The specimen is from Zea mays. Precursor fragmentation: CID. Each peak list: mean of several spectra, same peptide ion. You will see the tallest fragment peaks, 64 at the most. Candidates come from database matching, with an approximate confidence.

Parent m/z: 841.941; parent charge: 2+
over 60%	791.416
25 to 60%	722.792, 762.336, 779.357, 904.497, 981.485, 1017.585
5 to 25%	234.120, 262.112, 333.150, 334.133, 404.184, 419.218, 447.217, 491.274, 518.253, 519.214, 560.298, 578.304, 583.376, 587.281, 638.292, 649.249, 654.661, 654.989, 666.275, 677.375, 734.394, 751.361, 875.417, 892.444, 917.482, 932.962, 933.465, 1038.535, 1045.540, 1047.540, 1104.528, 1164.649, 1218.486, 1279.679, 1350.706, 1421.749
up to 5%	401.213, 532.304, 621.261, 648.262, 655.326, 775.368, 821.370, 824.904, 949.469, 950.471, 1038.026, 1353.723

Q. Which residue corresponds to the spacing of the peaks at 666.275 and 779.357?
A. The residue mass of leucine or isoleucine (L/I) is 113.084, which matches the gap of 113.082.

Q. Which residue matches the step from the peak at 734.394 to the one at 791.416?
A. A gap of 57.022 fits glycine (G), residue mass 57.021.

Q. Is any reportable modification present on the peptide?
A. No, there is none to report.

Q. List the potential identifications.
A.
1) NFAADFLLGGVSSAVSK [very strong, 99%]

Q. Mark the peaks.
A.
| m/z | ion |
|---|---|
| 491.27 | y5 |
| 578.30 | y6 |
| 677.38 | y7 |
| 734.39 | y8 |
| 791.42 | y9 |
| 904.50 | y10 |
| 1017.59 | y11 |
| 1164.65 | y12 |
| 1279.68 | y13 |
| 1350.71 | y14 |
| 1421.75 | y15 |
| 262.11 | b2 |
| 333.15 | b3 |
| 404.18 | b4 |
| 519.21 | b5 |
| 666.28 | b6 |
| 779.36 | b7 |
| 892.44 | b8 |
| 949.47 | b9 |
| 560.30 | y6-H2O |
| 648.26 | b6-H2O |
| 649.25 | b6-NH3 |
| 762.34 | b7-NH3 |
| 875.42 | b8-NH3 |
| 234.12 | a2 |
| 638.29 | a6 |
| 751.36 | a7 |
| 334.13 | int(ADF) |
| 447.22 | int(ADFL) |
| 950.47 | b9 iso1 |